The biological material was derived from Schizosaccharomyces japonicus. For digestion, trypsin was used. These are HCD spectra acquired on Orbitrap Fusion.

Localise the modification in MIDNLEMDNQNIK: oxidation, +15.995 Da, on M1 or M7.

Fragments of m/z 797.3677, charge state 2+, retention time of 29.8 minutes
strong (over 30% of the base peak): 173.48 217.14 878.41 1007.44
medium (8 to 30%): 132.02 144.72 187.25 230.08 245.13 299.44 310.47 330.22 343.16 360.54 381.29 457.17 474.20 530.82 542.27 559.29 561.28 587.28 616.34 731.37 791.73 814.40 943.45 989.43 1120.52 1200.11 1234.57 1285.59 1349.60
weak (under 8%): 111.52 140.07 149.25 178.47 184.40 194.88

When tested against y7 at 878.41, y8 at 1007.44 and y11 at 1349.60, the placement at M7 holds and the placement at M1 does not. Site = M7; peptide = MIDNLEM[Oxidation]DNQNIK.

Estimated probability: 99%
Assignments: y5 = 616.34; y6 = 731.37; y7 = 878.41; y8 = 1007.44; y9 = 1120.52; y10 = 1234.57; y11 = 1349.60; b2 = 245.13; b4 = 474.20; b5 = 587.28; y7-CH4SO = 814.40; y8-CH4SO = 943.45; y8-H2O = 989.43; b4-NH3 = 457.17; a2 = 217.14; a5 = 559.29; internal-DN = 230.08; internal-IDN = 343.16